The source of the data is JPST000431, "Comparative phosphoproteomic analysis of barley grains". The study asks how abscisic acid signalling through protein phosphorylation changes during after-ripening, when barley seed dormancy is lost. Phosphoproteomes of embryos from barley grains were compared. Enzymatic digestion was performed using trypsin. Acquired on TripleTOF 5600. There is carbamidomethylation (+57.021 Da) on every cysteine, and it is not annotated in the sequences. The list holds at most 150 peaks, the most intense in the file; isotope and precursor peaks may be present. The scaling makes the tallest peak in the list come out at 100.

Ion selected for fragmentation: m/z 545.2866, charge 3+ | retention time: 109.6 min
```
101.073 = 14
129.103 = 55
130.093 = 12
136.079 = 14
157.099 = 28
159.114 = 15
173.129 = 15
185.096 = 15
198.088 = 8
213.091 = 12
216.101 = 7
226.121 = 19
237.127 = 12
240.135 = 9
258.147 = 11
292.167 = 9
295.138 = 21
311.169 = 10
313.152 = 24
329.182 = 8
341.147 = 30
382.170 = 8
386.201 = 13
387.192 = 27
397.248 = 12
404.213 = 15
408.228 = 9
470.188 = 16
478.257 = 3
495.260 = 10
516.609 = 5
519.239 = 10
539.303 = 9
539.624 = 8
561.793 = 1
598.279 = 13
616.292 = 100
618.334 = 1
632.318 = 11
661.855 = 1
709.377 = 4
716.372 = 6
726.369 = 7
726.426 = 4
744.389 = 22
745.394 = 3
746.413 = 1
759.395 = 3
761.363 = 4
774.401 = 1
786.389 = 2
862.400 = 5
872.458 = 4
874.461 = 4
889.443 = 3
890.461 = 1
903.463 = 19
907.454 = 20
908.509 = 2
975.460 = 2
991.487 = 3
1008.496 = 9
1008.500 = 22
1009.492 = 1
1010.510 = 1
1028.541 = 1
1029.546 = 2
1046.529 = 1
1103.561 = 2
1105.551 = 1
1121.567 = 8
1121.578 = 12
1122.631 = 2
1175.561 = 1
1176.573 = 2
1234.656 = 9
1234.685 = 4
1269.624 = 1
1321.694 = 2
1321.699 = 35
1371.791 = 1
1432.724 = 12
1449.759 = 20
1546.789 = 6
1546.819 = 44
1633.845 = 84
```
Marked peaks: y3 404.213 | y4 519.239 | y5 616.292 | y6 744.389 | y7 907.454 | y8 1008.500 | y9 1121.578 | y10 1234.656 | y11 1321.699 | y12 1449.759 | y13 1546.819 | b2 185.096 | b3 313.152 | b8 890.461 | y1-H2O 129.103 | y2-H2O 258.147 | y3-H2O 386.201 | y3-NH3 387.192 | y5-H2O 598.279 | y6-H2O 726.369 | y7-H2O 889.443 | y8-NH3 991.487 | y9-H2O 1103.561 | y12-NH3 1432.724 | y12-H2O^2+ 716.372 | b3-H2O 295.138 | b4-H2O 382.170 | b5-H2O 495.260 | b7-H2O 709.377 | b8-H2O 872.458 | a2 157.099 | precursor 1633.845 | YK internal 292.167 | QSI-H2O internal 311.169 | QSI internal 329.182 | PDQ internal 341.147 | PDQE internal 470.188 | imm Q 101.073 | imm Y 136.079 | y6 13C 745.394
Top hit: SPQSIITYKPDQEK (confidence 99%)
Mass error: +1.3 ppm; Share of listed intensity explained: 75%; Bonds covered: 11 of 13; Residues the ladder does not order: Q12-K14